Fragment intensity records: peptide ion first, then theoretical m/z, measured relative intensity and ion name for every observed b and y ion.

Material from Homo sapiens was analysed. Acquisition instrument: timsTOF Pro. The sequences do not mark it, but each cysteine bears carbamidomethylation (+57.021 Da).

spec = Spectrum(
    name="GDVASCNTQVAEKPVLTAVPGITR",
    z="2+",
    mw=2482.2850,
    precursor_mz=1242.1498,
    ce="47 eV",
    peaks=[(446.272,70,"y4+"),(543.325,56,"y5+"),(590.224,59,"b6+"),(642.393,67,"y6+"),(713.430,83,"y7+"),(814.478,100,"y8+"),(1123.683,86,"y11+"),(1360.616,43,"b13+"),(1457.669,92,"b14+"),(1550.927,36,"y15+")]
)

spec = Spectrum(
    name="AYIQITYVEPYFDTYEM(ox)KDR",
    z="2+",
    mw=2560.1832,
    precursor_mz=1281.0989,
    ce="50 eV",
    peaks=[(290.146,45,"y2+"),(348.192,74,"b3+"),(418.241,35,"y3+"),(476.250,59,"b4+"),(589.334,71,"b5+"),(690.382,57,"b6+"),(952.514,17,"b8+"),(958.430,55,"y7+"),(1073.457,67,"y8+"),(1081.556,52,"b9+"),(1480.641,16,"y11+"),(1609.684,100,"y12+")]
)

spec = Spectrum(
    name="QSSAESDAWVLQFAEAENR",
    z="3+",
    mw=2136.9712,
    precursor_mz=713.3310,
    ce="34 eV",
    peaks=[(289.162,41,"y2+"),(374.167,51,"b4+"),(418.204,42,"y3+"),(482.728,40,"y8++"),(489.242,67,"y4+"),(503.210,50,"b5+"),(539.270,39,"y9++"),(618.284,59,"y5+"),(681.844,34,"y11++"),(689.321,100,"y6+"),(705.269,48,"b7+"),(776.306,79,"b8+"),(836.390,52,"y7+"),(962.385,38,"b9+"),(964.448,66,"y8+"),(1061.453,60,"b10+"),(1077.532,25,"y9+"),(1176.601,35,"y10+"),(1362.680,43,"y11+"),(1433.717,21,"y12+")]
)

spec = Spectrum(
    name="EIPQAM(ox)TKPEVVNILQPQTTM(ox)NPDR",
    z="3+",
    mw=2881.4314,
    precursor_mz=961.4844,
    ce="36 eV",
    peaks=[(340.187,38,"b3+"),(387.199,25,"y3+"),(501.242,37,"y4+"),(538.245,97,"y9++"),(539.282,44,"b5+"),(602.275,44,"y10++"),(648.277,41,"y5+"),(658.817,52,"y11++"),(686.318,16,"b6+"),(715.359,34,"y12++"),(727.371,100,"b13++"),(783.913,29,"b14++"),(787.365,37,"b7+"),(840.455,40,"b15++"),(850.372,53,"y7+"),(904.485,37,"b16++"),(915.460,34,"b8+"),(953.011,8,"b17++"),(978.431,34,"y8+"),(984.496,25,"y17++"),(1012.513,36,"b9+"),(1048.544,65,"y18++"),(1067.564,14,"b19++"),(1075.484,78,"y9+"),(1172.585,54,"y20++"),(1191.606,18,"b21++"),(1203.542,8,"y10+"),(1272.133,51,"y22++"),(1316.626,27,"y11+"),(1320.660,31,"y23++"),(1339.693,30,"b12+"),(1453.736,15,"b13+"),(1543.753,60,"y13+")]
)

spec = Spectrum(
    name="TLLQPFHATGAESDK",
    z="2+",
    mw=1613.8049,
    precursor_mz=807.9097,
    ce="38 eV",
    peaks=[(215.139,52,"b2+"),(262.140,50,"y2+"),(328.223,71,"b3+"),(349.172,30,"y3+"),(456.282,37,"b4+"),(478.214,74,"y4+"),(553.334,44,"b5+"),(606.273,47,"y6+"),(700.403,58,"b6+"),(707.321,97,"y7+"),(778.358,100,"y8+"),(837.462,37,"b7+"),(908.499,56,"b8+"),(915.417,81,"y9+"),(1009.547,12,"b9+"),(1159.538,61,"y11+"),(1266.648,12,"b12+"),(1468.707,30,"b14+")]
)

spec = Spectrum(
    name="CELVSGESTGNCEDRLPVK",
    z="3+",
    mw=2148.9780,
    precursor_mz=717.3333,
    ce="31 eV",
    peaks=[(290.081,80,"b2+"),(343.234,78,"y3+"),(403.165,89,"b3+"),(502.233,9,"b4+"),(589.265,27,"b5+"),(594.296,61,"y10++"),(688.335,98,"y12++"),(781.367,29,"y14++"),(824.883,100,"y15++"),(862.361,22,"b8+"),(874.418,35,"y16++"),(930.960,81,"y17++"),(995.481,32,"y18++"),(1016.519,9,"y8+"),(1130.562,14,"y9+"),(1187.584,29,"y10+"),(1288.631,25,"y11+")]
)

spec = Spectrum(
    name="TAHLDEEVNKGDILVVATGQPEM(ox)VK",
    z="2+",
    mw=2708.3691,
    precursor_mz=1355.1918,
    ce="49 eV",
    peaks=[(393.217,100,"y3+"),(522.259,44,"y4+"),(538.262,59,"b5+"),(619.312,57,"y5+"),(895.416,74,"b8+"),(905.440,34,"y8+"),(976.477,83,"y9+"),(1009.458,50,"b9+"),(1075.545,16,"y10+")]
)

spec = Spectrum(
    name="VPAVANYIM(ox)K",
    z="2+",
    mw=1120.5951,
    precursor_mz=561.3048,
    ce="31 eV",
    peaks=[(268.166,54,"b3+"),(294.148,75,"y2+"),(367.234,100,"b4+"),(407.232,77,"y3+"),(438.271,74,"b5+"),(552.314,74,"b6+"),(570.296,65,"y4+"),(684.339,32,"y5+"),(715.377,68,"b7+"),(755.376,49,"y6+"),(854.444,54,"y7+"),(925.481,64,"y8+"),(975.497,30,"b9+"),(1022.534,26,"y9+")]
)

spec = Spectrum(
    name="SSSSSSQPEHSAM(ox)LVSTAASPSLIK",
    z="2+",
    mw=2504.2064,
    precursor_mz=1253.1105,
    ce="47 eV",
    peaks=[(557.366,100,"y5+"),(644.398,62,"y6+"),(651.258,42,"b7+"),(748.311,66,"b8+"),(786.472,55,"y8+"),(974.552,14,"y10+"),(1014.412,73,"b10+")]
)